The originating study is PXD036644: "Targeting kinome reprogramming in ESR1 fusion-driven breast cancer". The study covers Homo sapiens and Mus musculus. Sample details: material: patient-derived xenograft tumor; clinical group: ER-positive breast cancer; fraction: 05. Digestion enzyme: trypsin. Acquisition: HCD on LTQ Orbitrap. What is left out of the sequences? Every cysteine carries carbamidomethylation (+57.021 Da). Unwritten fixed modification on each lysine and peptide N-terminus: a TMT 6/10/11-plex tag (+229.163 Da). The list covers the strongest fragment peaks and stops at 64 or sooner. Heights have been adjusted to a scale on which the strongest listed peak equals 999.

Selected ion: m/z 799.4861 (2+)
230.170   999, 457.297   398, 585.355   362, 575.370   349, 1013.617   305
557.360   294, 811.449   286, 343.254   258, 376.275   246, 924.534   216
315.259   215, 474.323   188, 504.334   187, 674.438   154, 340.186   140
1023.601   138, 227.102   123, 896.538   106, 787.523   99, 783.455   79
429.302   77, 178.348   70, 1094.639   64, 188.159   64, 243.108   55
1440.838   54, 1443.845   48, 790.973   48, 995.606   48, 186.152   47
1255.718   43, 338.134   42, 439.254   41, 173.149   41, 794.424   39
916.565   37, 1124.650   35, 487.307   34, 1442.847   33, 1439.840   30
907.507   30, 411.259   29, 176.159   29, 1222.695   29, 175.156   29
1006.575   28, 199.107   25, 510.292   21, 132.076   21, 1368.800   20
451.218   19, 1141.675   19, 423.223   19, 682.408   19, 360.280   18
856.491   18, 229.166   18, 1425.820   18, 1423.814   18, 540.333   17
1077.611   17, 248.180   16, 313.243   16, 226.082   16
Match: LNQPELVAQK [99%]
Mods: only the fixed ones | Mass error: -1.8 ppm | Explained intensity: 86% | Backbone bonds with an ion: 9 of 9 | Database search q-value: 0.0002 | Observed mass: 1596.958 Da | Order not shown by the fragments: none
Peak assignments: 230.17 -> intact tag, 457.30 -> b2, 585.36 -> b3, 575.37 -> y3, 1013.62 -> y7, 557.36 -> a3, 811.45 -> b5, 343.25 -> b1, 376.28 -> y1, 924.53 -> b6, 315.26 -> a1, 504.33 -> y2, 674.44 -> y4, 340.19 -> internal-PEL, 1023.60 -> b7, 227.10 -> internal-PE, 896.54 -> a6, 787.52 -> y5, 783.46 -> a5, 429.30 -> a2, 1094.64 -> b8, 243.11 -> internal-NQ, 790.97 -> prec-NH3++, 995.61 -> y7-H2O, 1255.72 -> y9, 439.25 -> internal-PELV, 794.42 -> b5-NH3, 916.57 -> y6, 1124.65 -> y8-NH3, 487.31 -> y2-NH3, 907.51 -> b6-NH3, 1222.70 -> b9, 1006.58 -> b7-NH3, 199.11 -> internal-PE-CO, 510.29 -> internal-PELVA, 1141.68 -> y8, 682.41 -> b4, 1077.61 -> b8-NH3